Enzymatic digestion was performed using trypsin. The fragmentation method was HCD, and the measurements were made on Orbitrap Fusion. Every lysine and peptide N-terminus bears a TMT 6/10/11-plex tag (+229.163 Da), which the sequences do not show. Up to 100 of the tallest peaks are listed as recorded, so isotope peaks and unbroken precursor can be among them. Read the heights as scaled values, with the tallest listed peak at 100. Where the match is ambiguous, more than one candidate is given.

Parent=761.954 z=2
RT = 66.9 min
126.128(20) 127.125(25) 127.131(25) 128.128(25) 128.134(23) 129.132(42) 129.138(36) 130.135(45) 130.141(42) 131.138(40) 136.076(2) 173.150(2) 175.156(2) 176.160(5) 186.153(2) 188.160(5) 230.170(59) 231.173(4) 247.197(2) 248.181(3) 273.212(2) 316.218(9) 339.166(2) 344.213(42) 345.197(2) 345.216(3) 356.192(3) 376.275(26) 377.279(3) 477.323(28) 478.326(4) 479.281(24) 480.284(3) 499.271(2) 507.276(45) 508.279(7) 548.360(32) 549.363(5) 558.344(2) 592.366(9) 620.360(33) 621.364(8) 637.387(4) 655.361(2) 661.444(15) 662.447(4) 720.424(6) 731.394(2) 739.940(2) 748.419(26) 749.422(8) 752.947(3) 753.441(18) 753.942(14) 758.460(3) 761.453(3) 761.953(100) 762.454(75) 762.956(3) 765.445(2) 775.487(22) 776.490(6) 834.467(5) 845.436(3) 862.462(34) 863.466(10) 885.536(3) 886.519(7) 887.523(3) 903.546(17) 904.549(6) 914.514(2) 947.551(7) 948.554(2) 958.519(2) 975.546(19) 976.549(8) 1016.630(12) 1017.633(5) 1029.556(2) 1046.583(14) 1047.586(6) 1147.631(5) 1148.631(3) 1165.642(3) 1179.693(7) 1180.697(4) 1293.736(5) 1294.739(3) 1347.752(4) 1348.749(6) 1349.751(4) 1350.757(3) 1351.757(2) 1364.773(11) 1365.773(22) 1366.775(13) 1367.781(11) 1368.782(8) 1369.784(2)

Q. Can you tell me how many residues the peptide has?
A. Its length is 9 residues.

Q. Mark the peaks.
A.
reporter ion: 126.128
reporter ion: 127.125
reporter ion: 127.131
reporter ion: 128.128
reporter ion: 128.134
reporter ion: 129.132
reporter ion: 129.138
reporter ion: 130.135
reporter ion: 130.141
reporter ion: 131.138
imm. Y: 136.076
intact tag: 230.170
intact tag iso1: 231.173
a1: 316.218
b1: 344.213
b1 iso1: 345.216
int(LQN): 356.192
y1: 376.275
y1 iso1: 377.279
y2: 477.323
y2 iso1: 478.326
a2: 479.281
a2 iso1: 480.284
b2: 507.276
b2 iso1: 508.279
y3: 548.360
y3 iso1: 549.363
a3: 592.366
b3: 620.360
b3 iso1: 621.364
y4: 661.444
y4 iso1: 662.447
a4: 720.424
b4-NH3: 731.394
b4: 748.419
b4 iso1: 749.422
precursor-H2O++: 752.947
precursor-NH3++: 753.441
precursor-NH3++ iso1: 753.942
y5-NH3: 758.460
precursor++: 761.953
precursor++ iso1: 762.454
precursor++ iso2: 762.956
y5: 775.487
y5 iso1: 776.490
a5: 834.467
b5-NH3: 845.436
b5: 862.462
b5 iso1: 863.466
y6-H2O: 885.536
y6-NH3: 886.519
y6-NH3 iso1: 887.523
y6: 903.546
y6 iso1: 904.549
a6: 947.551
a6 iso1: 948.554
b6-NH3: 958.519
b6: 975.546
b6 iso1: 976.549
y7: 1016.630
y7 iso1: 1017.633
b7-NH3: 1029.556
b7: 1046.583
b7 iso1: 1047.586
b8: 1147.631
b8 iso1: 1148.631
y8: 1179.693
y8 iso1: 1180.697

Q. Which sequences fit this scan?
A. NYLQNLATK - almost certain, 99%

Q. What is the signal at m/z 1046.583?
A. The peak at m/z 1046.583 comes from b7, that is, the first 7 residues (NYLQNLA), charge 1+.

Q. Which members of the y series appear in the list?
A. y1, y2, y3, y4, y5, y6, y7 and y8.

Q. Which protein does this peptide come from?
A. Tiggrin (Tig, Q9VMD9), residues 595 to 603.